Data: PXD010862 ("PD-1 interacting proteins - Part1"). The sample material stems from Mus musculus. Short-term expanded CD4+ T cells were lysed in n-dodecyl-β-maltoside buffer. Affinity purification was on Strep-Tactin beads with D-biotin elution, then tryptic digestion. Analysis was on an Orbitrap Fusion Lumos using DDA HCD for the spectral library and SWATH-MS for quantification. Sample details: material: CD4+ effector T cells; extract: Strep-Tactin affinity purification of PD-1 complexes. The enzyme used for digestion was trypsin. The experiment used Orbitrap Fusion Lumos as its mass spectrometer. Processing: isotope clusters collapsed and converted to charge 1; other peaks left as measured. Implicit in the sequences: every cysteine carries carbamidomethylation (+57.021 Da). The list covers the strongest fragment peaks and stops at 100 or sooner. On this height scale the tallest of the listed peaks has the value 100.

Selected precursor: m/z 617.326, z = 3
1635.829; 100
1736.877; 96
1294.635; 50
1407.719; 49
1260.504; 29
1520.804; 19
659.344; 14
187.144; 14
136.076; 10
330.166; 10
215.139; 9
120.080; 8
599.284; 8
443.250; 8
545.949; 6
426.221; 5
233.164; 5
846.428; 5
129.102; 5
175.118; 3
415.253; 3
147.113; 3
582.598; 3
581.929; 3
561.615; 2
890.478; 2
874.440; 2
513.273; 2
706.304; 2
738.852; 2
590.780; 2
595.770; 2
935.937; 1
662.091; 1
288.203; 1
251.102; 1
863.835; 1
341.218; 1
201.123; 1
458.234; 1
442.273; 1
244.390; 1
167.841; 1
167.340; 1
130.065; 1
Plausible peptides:
1) ITDIIGKEEGLGAENLR with a sodium ion in place of a proton (+21.982 Da); the site is not settled	90%
Source protein: Acetyl-CoA carboxylase 1 (Acaca, Q5SWU9)
Residues: 1781-1797
Neutral mass: 1848.956 Da
Matched peaks: 175.118 = y1, 288.203 = y2, 659.344 = y6, 1294.635 = y12, 1407.719 = y13, 1520.804 = y14, 1635.829 = y15, 545.949 = y15^3, 1736.877 = y16, 215.139 = b2, 330.166 = b3, 443.250 = b4, 513.273 = y4-H2O, 187.144 = a2, 415.253 = a4